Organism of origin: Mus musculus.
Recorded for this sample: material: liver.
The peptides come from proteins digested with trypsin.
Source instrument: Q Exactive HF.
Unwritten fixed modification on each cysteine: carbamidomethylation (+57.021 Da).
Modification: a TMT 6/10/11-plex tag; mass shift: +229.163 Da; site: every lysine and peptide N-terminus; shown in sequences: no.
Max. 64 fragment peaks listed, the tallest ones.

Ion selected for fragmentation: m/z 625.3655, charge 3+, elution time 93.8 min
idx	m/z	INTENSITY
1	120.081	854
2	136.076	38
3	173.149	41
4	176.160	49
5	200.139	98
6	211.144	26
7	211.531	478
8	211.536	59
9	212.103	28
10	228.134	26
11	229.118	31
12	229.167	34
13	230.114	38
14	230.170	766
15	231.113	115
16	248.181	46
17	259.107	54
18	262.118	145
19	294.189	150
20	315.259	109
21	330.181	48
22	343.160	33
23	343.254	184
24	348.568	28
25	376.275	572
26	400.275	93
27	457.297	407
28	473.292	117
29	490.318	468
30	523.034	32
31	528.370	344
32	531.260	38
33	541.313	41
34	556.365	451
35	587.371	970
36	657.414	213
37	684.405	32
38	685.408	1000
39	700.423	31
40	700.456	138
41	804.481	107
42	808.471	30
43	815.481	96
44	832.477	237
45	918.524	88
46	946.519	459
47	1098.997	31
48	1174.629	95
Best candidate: LGGVEFNIDLPNK - high
Modified residues: only the fixed ones; Theoretical neutral mass: 1873.0715 Da; Precursor mass error: +1.7 ppm; Share of listed intensity explained: 87%; Bond coverage: 12 of 12; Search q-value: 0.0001; Species: Mus musculus; Order taken from the database: none
Peak assignments: immonium F 120.08, int. NI-CO 200.14, int. LP 211.14, int. PN 212.10, int. NI 228.13, int. VE 229.12, tag ion 230.17, int. FN 262.12, y3++ 294.19, a1 315.26, int. NID 343.16, b1 343.25, y1 376.28, b2 400.28, b3 457.30, y2-NH3 473.29, y2 490.32, a4 528.37, b4 556.37, y3 587.37, a5 657.41, b5 685.41, y4 700.46, a6 804.48, y5 815.48, b6 832.48, a7 918.52, b7 946.52, b9 1174.63